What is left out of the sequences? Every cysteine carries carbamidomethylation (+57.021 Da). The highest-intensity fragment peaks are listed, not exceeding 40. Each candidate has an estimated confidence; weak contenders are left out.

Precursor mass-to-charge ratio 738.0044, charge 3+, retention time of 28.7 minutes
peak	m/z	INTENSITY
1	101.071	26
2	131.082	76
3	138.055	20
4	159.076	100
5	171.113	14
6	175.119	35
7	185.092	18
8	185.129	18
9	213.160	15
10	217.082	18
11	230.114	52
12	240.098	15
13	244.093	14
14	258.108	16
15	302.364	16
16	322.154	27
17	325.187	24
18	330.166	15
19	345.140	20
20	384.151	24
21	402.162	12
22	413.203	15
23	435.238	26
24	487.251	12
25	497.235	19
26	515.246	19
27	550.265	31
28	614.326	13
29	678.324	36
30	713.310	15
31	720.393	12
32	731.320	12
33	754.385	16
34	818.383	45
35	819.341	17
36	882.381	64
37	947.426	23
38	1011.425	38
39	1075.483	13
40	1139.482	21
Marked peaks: 175.119 y1, 322.154 y2, 435.238 y3, 550.265 y4, 678.324 y5, 882.381 y7, 1011.425 y8, 1139.482 y9, 159.076 b2, 230.114 b3, 345.140 b4, 402.162 b5, 515.246 b6, 731.320 b8, 614.326 y5-CH4SO, 818.383 y7-CH4SO, 947.426 y8-CH4SO, 1075.483 y9-CH4SO, 384.151 b5-H2O, 497.235 b6-H2O, 713.310 b8-H2O, 131.082 a2, 487.251 a6, 171.113 int. GL, 217.082 int. SE, 240.098 int. QE-H2O, 244.093 int. QD, 258.108 int. QE, 330.166 int. LSE, 101.071 imm(Q)
Ranked matches:
- SAADGLSELTQQEGM(+15.99)QDIM(+15.99)R [99%]
Formula: C87H146N26O37S2 | Backbone bonds with an ion: 14 of 19 | Neutral mass: 2210.991 Da

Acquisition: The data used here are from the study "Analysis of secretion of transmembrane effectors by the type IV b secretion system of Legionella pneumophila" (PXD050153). Taxonomy: Legionella pneumophila. The digest was prepared with trypsin. Note that the data were acquired on Q Exactive with HCD fragmentation.